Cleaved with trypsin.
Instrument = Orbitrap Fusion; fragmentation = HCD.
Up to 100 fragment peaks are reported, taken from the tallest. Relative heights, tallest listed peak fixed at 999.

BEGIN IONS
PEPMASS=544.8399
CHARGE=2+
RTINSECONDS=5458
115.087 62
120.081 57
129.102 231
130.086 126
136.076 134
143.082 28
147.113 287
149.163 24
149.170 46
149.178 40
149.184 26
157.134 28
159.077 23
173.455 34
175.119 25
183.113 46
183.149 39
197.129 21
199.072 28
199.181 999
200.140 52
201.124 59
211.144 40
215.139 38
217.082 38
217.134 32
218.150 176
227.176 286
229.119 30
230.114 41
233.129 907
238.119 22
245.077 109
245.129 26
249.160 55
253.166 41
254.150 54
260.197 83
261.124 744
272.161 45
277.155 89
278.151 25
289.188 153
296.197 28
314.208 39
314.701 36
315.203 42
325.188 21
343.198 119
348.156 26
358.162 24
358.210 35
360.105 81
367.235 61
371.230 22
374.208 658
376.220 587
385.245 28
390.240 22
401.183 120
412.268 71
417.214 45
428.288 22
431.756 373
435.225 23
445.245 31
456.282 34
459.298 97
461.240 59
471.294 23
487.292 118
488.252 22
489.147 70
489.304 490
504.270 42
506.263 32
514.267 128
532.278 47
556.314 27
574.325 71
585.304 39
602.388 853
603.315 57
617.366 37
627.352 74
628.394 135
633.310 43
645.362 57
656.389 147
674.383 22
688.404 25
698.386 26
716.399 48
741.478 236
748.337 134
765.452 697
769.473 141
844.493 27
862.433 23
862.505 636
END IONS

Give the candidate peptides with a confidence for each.
ILPYLISAAK
Assignment confidence: 0.99

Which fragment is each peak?
199.181 a2+; 233.129 int. PY-CO; 602.388 y6+; 261.124 int. PY; 765.452 y7+; 374.208 int. LPY; 862.505 y8+; 376.220 y4+; 489.304 y5+; 431.756 y8++; 147.113 y1+; 227.176 b2+; 129.102 y1-H2O+; 218.150 y2+; 289.188 y3+; 136.076 Y immonium; 130.086 y1-NH3+; 343.198 int. ISAA; 487.292 b4+; 459.298 a4+; 277.155 int. YL; 574.325 int. PYLIS; 115.087 int. AA-CO; 201.124 y2-NH3+; 645.362 int. PYLISA; 249.160 int. YL-CO; 200.140 y2-H2O+; 272.161 y3-NH3+; 230.114 int. SAA; 211.144 int. LP; 183.149 int. LP-CO; 314.208 int. LIS; 358.210 y4-H2O+; 143.082 int. AA; 296.197 int. LIS-H2O; 385.245 int. LISA; 844.493 y8-H2O+; 471.294 y5-H2O+; 159.077 int. SA; 390.240 int. YLI

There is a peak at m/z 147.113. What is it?
The peak at m/z 147.113 is y1+: the last residue (K), charge 1+.

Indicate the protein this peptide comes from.
ATPase AAA-type core domain-containing protein (HMPREF0397_0949, D5RCL4), residues 324 to 333.

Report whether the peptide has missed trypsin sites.
It has none.